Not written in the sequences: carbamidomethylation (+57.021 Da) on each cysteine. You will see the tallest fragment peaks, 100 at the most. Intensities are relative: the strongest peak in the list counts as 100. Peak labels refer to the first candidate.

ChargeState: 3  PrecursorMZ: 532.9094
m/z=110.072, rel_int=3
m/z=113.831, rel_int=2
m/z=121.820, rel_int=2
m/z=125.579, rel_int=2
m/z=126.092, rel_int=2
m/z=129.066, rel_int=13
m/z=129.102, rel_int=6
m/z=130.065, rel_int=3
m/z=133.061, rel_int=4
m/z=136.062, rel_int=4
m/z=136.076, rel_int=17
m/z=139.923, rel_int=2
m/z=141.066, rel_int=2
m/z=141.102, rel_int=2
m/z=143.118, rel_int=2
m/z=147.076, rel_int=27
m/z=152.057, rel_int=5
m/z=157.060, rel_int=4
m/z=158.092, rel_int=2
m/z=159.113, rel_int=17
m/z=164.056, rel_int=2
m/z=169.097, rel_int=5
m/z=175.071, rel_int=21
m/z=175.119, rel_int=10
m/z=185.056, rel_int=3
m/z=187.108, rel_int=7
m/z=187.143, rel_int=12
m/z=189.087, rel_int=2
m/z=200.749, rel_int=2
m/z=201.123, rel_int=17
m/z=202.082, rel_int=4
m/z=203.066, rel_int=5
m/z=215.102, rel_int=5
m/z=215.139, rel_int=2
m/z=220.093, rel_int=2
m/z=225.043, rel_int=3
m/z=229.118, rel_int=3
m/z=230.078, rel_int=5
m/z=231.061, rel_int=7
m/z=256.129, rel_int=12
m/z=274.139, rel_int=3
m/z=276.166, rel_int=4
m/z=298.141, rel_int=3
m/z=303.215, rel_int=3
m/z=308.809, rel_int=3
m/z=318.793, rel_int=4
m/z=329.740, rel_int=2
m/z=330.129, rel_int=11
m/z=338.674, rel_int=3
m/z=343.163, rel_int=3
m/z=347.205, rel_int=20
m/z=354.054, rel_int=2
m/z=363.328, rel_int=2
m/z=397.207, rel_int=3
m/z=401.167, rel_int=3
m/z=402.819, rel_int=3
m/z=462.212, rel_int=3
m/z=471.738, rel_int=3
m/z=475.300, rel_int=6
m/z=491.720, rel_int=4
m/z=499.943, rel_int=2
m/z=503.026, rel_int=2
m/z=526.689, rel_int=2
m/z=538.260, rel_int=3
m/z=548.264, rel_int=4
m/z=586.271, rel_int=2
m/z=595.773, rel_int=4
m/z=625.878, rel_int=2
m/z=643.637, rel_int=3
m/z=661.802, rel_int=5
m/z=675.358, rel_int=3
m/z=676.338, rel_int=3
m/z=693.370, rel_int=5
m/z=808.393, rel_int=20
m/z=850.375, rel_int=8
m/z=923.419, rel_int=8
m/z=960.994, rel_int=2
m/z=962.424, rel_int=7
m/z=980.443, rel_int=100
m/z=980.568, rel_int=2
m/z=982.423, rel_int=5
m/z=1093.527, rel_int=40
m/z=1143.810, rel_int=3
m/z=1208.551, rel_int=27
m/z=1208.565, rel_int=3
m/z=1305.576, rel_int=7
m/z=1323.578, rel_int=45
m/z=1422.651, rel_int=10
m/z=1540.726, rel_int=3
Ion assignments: none
Proposed sequence: unknown
Observed mass: 1595.706 Da

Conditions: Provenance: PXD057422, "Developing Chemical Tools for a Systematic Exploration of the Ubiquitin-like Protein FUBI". Derived from Homo sapiens. Sample conditions: strain: HEK293T; material: cell lysate pulldown; extract: neutravidin affinity pulldown. Digestion enzyme: trypsin. Instrument | Orbitrap Exploris 480. Note that fragments of known charge are reported as if singly charged.